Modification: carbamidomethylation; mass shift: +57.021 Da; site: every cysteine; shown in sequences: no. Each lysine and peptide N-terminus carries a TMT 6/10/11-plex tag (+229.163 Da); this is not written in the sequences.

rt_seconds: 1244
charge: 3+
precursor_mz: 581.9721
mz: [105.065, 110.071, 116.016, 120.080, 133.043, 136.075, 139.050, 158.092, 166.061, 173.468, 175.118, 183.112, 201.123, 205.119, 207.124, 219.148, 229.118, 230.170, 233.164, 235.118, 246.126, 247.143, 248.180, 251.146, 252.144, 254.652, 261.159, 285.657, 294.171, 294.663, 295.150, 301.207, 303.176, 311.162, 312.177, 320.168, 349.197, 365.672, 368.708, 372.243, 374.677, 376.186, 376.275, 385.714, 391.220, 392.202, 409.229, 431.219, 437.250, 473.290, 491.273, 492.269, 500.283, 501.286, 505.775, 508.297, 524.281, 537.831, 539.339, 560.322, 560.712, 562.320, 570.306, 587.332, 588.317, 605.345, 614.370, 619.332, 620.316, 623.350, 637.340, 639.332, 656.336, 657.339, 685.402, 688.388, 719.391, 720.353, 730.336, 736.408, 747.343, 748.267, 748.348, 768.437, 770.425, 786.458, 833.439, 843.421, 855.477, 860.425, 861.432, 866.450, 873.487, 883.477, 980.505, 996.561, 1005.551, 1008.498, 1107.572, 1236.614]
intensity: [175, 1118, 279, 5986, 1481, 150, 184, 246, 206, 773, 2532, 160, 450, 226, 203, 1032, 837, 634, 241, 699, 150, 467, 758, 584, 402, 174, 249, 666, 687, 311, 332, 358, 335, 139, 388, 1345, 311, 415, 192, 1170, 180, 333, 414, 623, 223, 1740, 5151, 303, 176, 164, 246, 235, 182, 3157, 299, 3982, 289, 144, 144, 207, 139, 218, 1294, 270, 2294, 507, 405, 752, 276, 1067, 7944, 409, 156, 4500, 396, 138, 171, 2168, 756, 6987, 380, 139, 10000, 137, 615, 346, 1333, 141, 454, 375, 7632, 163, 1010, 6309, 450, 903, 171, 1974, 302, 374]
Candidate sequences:
1. AAESCLFVEVPHR - 0.99
Mods: only the fixed ones
Calculated monoisotopic mass: 1742.8977 Da
Precursor mass error: -1.8 ppm
Intensity explained: 79%
Bond coverage: 12 of 12
From protein: Eukaryotic translation initiation factor 3 subunit F (CTHT_0051990, G0SDJ3)
Species: Chaetomium thermophilum
Neutral mass: 1742.894 Da
Residues whose order the peaks leave open: none
What each peak is:
ion	m/z
y(1)	175.118
y(2)	312.177
y(3)	409.229
y(3)++	205.119
y(4)	508.297
y(4)++	254.652
y(5)	637.340
y(6)	736.408
y(6)++	368.708
y(7)	883.477
y(8)	996.561
b(1)	301.207
b(2)	372.243
b(3)	501.286
b(4)	588.317
b(5)	748.348
b(6)	861.432
b(7)	1008.498
b(8)	1107.572
b(9)	1236.614
y(1)-NH3	158.092
y(2)-NH3	295.150
y(3)-H2O	391.220
y(3)-NH3	392.202
y(4)-NH3	491.273
y(5)-H2O	619.332
y(5)-NH3	620.316
y(7)-NH3	866.450
b(4)-H2O	570.306
b(5)-H2O	730.336
b(6)-H2O	843.421
a(3)	473.290
a(4)	560.322
a(5)	720.353
a(6)	833.439
a(7)	980.505
internal VE-CO	201.123
internal PH-CO	207.124
internal FV-CO	219.148
internal VE	229.118
internal LF-CO	233.164
internal PH	235.118
internal FV	247.143
internal LF	261.159
internal FVE	376.186
immonium H	110.071
immonium F	120.080
immonium C(cam)	133.043
whole tag	230.170

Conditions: In terms of species, the sample is from Thermochaetoides thermophila. The sample: strain: CGMCC 3.17990; material: mycelium; medium: CCM medium; time: 3 days growth; temperature: 30, 50 and 55 °C mixed in one TMT set; fraction: 16. Enzyme: trypsin. Spectra were recorded on Q Exactive Plus using HCD fragmentation.